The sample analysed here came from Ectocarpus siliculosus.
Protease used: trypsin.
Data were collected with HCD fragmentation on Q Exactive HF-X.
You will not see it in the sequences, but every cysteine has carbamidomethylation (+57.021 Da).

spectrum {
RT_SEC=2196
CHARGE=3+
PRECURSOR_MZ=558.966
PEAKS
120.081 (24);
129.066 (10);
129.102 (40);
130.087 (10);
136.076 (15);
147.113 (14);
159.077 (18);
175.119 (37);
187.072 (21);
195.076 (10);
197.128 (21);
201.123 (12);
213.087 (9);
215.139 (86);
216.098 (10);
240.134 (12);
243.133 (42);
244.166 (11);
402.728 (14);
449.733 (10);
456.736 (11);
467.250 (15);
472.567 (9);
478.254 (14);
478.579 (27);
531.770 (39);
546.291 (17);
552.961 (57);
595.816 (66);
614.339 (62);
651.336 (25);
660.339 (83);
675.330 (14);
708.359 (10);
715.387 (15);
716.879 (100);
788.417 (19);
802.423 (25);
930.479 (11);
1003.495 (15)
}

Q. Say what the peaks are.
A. y1 = 175.119, y7^2 = 402.728, y8^2 = 467.250, y9^2 = 531.770, y10^2 = 595.816, y11^2 = 660.339, y12^2 = 716.879, y12^3 = 478.254, b2 = 243.133, y11-18^2 = 651.336, a2 = 215.139, precursor-18^3 = 552.961, int(AS) = 159.077, F immonium = 120.081

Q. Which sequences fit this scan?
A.
1. EIIEKEEASAPFRR | 0.99